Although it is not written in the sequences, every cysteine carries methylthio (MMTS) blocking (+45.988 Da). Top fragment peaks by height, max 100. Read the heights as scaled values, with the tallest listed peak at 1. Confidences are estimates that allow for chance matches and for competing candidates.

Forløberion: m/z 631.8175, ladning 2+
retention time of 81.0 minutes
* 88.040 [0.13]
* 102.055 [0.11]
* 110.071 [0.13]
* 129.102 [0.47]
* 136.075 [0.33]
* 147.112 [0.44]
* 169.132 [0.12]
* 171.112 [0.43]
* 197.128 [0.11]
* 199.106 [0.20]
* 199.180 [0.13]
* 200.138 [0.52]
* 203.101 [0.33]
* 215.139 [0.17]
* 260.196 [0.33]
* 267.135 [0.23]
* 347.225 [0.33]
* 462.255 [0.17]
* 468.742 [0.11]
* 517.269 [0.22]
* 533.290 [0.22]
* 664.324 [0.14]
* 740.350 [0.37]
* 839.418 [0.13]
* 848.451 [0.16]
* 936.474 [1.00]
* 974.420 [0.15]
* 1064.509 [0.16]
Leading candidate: TPTDALMAN[+0.9840]SIK (firm, 99%)
Molecular formula: C53H91N13O20S | Precursor error: -1.5 ppm | Matched intensity: 44% | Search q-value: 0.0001 | Protein's organism: Saccharomyces cerevisiae | Measured neutral mass: 1261.620 Da | Order not fixed by the main ion series: T1-P2, T3-D4, A5-L6
Peak annotations: y1 147.112; y2 260.196; y3 347.225; y4 462.255; y5 533.290; y6 664.324; y8 848.451; y10 1064.509; b2 199.106; y1-H2O 129.102; a2 171.112; immonium D 88.040

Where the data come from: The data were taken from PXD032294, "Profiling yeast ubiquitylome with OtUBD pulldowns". The analysed material came from Saccharomyces cerevisiae. The sample: material: whole cell lysate, affinity pulldown eluate; medium: YPD; time: mid-exponential phase. Cleaved with trypsin. Source instrument: Q Exactive.